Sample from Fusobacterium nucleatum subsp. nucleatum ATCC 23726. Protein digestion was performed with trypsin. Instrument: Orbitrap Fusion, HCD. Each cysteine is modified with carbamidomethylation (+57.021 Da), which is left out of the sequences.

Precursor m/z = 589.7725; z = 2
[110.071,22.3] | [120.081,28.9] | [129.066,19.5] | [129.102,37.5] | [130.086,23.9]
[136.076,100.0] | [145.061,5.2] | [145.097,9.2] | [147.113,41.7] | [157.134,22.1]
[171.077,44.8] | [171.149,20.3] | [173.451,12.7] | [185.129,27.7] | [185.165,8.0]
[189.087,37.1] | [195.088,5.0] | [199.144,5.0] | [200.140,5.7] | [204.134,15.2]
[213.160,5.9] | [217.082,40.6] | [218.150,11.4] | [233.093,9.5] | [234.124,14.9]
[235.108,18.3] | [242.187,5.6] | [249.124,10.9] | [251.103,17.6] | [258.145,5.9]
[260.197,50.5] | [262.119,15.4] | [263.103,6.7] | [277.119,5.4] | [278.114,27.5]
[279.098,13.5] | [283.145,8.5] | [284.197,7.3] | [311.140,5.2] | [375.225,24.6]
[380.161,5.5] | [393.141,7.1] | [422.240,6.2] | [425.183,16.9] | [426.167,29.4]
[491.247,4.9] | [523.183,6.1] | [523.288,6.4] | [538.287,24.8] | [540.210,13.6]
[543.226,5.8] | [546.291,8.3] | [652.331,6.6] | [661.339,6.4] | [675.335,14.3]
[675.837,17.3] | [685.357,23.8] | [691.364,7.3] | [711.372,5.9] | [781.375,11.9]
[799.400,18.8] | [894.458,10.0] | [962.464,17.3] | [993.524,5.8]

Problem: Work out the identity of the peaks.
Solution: immonium Y 136.076, y2 260.197, y1 147.113, b2 217.082, y1-H2O 129.102, a2 189.087, FYD internal 426.167, immonium F 120.081, YN internal 278.114, y4 538.287, y3 375.225, y1-NH3 130.086, y5 685.357, y6 799.400, DY-CO internal 251.103, y7 962.464, YNF internal 425.183, NF internal 262.119, NF-CO internal 234.124, DYNF internal 540.210, DY internal 279.098, FY-CO internal 283.145, DYN internal 393.141, y2-H2O 242.187, FY internal 311.140

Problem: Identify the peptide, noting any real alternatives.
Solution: TDYNFYDLK, 0.99

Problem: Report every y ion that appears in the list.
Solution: y1, y2, y3, y4, y5, y6 and y7.

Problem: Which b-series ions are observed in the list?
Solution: b2.

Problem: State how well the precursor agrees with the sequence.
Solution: Calculation gives m/z 589.7719, hence an error of +1.1 ppm.